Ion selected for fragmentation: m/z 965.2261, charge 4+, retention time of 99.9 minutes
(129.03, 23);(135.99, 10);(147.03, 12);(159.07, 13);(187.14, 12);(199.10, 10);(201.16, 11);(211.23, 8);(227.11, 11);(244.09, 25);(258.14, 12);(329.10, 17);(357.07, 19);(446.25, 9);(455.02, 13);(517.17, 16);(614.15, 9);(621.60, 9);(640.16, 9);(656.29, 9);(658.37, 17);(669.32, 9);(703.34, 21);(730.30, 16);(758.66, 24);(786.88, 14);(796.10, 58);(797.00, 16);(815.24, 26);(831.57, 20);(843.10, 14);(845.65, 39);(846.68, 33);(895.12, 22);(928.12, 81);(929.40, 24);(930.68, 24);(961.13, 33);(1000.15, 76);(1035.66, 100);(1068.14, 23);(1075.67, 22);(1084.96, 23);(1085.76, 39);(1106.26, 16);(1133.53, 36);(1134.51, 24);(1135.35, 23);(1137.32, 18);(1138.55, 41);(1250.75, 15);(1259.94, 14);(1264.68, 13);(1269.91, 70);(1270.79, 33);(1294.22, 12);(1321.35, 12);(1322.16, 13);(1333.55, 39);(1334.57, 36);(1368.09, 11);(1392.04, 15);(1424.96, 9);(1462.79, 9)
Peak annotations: y1 +K (147.03), y4 +LQE (517.17), y6 +SV (703.34), y13++ (758.66), y16++ +PEL (928.12), y18++ +GS (1000.15), y19++ +A (1035.66), y20++ +V (1084.96), b2 +(pyro)-QV (211.23), b4 +DE (455.02), b9 (1133.53), b11 +AE (1333.55), b13++ +KE (796.10), b14++ +V (845.65), b15++ +V (895.12), b16++ +A (930.68), b23++ (1264.68), b24++ +D (1322.16), y1-H2O (129.03), y2-H2O (258.14), immonium W (159.07), b11 M+1 (1334.57)
Ranked matches:
#1 (pyro)-QVDELEHWIAEKEVVAGSPELGQDFEHVSVLQEK	0.99
PTMs: cyclisation to pyroglutamate on the N-terminus
Precursor error: -1.1 ppm
Explained intensity: 47%
Bond coverage: 15 of 33
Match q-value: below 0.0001
Stretches of unproven order: Q1-V2, D3-E4, L5-I9, A10-E11, K12-E13, G17-S18, P19-L21, G22-Q23, F25-V28, S29-V30, L31-E33

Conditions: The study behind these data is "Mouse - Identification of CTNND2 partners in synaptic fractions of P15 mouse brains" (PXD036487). Derived from Mus musculus. Brain subcellular fractionation gave CHAPS-solubilised synaptic membranes; co-IP used anti-CTNND2 or IgG cross-linked to protein G magnetic beads; on-bead trypsin/LysC digestion; C18 StageTip desalting; LC-MS/MS on an Orbitrap Fusion. The sample: strain: Swiss; material: brain synaptic membrane fraction; time: postnatal day 15. Protease used: trypsin. Measured on Orbitrap Fusion (HCD). Expect fragment mass errors of up to 0.5 m/z.